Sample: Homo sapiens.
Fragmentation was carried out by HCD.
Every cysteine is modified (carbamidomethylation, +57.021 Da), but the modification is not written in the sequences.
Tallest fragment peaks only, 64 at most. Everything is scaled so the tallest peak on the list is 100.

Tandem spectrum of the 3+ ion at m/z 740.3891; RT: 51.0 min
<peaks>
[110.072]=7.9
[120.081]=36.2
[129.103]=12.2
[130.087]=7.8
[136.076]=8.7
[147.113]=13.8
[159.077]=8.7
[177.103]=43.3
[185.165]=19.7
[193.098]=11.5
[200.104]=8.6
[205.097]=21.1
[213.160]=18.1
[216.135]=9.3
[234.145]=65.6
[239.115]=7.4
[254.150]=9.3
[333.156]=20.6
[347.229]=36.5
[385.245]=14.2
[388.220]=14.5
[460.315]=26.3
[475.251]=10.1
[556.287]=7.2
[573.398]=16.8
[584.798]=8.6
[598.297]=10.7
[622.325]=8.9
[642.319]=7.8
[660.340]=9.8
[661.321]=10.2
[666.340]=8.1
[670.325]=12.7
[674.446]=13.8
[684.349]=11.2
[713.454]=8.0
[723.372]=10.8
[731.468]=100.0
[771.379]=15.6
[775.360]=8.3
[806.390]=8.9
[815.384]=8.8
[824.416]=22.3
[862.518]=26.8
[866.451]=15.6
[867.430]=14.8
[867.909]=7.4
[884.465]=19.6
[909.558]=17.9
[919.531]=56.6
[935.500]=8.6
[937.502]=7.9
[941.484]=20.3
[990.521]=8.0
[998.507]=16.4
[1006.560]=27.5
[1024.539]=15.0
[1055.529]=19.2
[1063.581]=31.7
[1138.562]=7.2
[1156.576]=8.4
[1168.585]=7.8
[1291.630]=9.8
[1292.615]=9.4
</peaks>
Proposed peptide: GFQLTHSLGGGTGSGMGTLLLSK
Confidence in the match: about even, 50%
Not ruled out: GFQLTHSLGGGTGSGMGTLLISK (about even, 50%)
Interpreted peaks, taking the likeliest candidate:
  147.113 y1
  234.145 y2
  347.229 y3
  460.315 y4
  573.398 y5
  674.446 y6
  731.468 y7
  919.531 y9
  1006.560 y10
  1063.581 y11
  205.097 b2
  333.156 b3
  684.349 b6
  771.379 b7
  884.465 b8
  941.484 b9
  998.507 b10
  1055.529 b11
  1156.576 b12
  129.103 y1-18
  130.087 y1-17
  216.135 y2-18
  713.454 y7-18
  935.500 y20-17^2
  666.340 b6-18
  866.451 b8-18
  867.430 b8-17
  1138.562 b12-18
  598.297 b13-18^2
  670.325 b15-18^2
  177.103 a2
  159.077 internal GT
  239.115 internal TH
  385.245 internal GTLL
  110.072 Imm-H
  120.081 Imm-F